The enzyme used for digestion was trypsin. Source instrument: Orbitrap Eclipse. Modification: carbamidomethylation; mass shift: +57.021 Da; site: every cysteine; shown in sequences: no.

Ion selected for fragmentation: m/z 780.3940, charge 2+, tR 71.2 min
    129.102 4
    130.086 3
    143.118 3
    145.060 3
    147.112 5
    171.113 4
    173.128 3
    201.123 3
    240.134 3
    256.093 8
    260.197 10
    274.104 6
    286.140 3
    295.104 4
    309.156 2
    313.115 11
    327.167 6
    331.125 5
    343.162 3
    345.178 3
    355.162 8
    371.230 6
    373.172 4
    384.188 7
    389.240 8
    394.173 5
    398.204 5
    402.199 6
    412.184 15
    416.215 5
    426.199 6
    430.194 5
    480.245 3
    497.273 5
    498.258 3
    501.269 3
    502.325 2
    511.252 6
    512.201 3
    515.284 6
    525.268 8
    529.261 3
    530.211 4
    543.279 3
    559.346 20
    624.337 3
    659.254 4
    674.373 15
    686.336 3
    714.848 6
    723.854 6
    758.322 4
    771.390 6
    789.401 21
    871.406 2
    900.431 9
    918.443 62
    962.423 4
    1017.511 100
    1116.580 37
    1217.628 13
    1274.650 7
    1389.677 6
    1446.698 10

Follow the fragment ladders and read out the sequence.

For the precursor at m/z 780.3940 in charge state 2+, the neutral mass is 1558.773 Da.

y series | from C-terminus | start H2O + H+ (19.018):
y1 147.112: +128.094 = K
y2 260.197: +113.085 = L/I
y3 389.240: +129.043 = E
y4 502.325: +113.085 = L/I
y5 559.346: +57.021 = G
y6 674.373: +115.027 = D
y7 789.401: +115.028 = D
y8 918.443: +129.042 = E
y9 1017.511: +99.068 = V
y10 1116.580: +99.069 = V
y11 1217.628: +101.048 = T
y12 1274.650: +57.022 = G
y13 1389.677: +115.027 = maybe D
y14 1446.698: +57.021 = G
From: last y ion; to: whole peptide (MH+); difference: 113.08 = L/I

The b series goes from the N-terminus, and its starting value is a proton (1.007):
b2 171.113: +170.106 = a mass that would fit A + V, or G + L/I
b3 286.140: +115.027 = maybe D
b4 343.162: +57.022 = G
b6 543.279: +200.117 = a mass that would fit L/I + S, or T + V
b8 771.390: +228.111 = a mass that would fit D + L/I, or E + V, or M + P

That gives LG<gap 115.027>GTVVEDDGLELK; these steps do not settle the rest. Leu and Ile weigh the same, so both are written L.

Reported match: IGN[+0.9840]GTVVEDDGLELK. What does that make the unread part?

N[+0.9840] weighs 115.027, for the gap of 115.027.
Total: 1558.773 Da calculated, 1558.773 Da from the precursor.

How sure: very high, 99%
Peak labels:
129.102: y(1)-H2O
130.086: y(1)-NH3
143.118: a(2)
147.112: y(1)
171.113: b(2)
173.128: int(TV-CO)
201.123: int(TV)
256.093: int(N[+0.9840]GT-H2O)
260.197: y(2)
274.104: int(N[+0.9840]GT)
286.140: b(3)
331.125: int(GN[+0.9840]GT)
343.162: b(4)
371.230: y(3)-H2O
373.172: int(N[+0.9840]GTV)
389.240: y(3)
426.199: b(5)-H2O
502.325: y(4)
515.284: a(6)
525.268: b(6)-H2O
543.279: b(6)
559.346: y(5)
624.337: b(7)-H2O
674.373: y(6)
686.336: y(13)-H2O^2+
714.848: y(14)-H2O^2+
723.854: y(14)^2+
771.390: b(8)
789.401: y(7)
900.431: y(8)-H2O
918.443: y(8)
1017.511: y(9)
1116.580: y(10)
1217.628: y(11)
1274.650: y(12)
1389.677: y(13)
1446.698: y(14)